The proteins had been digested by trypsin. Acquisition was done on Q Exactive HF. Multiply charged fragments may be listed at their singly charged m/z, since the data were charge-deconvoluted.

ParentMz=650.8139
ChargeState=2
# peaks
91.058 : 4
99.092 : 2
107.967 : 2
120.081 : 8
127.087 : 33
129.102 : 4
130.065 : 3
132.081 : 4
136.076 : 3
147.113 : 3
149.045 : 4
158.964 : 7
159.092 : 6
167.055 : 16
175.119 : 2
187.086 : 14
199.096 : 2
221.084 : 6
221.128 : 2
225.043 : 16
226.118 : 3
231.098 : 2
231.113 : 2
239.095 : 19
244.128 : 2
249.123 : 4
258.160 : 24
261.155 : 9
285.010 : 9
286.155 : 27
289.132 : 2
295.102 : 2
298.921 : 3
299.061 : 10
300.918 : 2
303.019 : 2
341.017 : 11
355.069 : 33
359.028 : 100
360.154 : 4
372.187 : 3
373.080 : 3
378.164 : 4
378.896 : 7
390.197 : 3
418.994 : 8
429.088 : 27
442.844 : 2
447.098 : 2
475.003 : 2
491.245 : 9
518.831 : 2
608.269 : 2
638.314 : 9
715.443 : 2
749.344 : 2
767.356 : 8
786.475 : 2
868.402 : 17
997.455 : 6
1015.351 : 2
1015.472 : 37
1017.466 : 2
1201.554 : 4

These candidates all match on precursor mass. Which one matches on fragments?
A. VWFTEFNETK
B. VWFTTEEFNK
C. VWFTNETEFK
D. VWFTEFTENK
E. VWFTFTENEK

Best fit: D

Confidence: near certain, 99%
Peak assignments:
  147.11 y1
  261.16 y2
  390.20 y3
  491.25 y4
  638.31 y5
  767.36 y6
  868.40 y7
  1015.47 y8
  1201.55 y9
  286.16 b2
  129.10 y1-H2O
  244.13 y2-NH3
  372.19 y3-H2O
  749.34 y6-H2O
  997.46 y8-H2O
  258.16 a2
  360.15 int(FTE-H2O)
  378.16 int(FTE)
  120.08 imm. F
  159.09 imm. W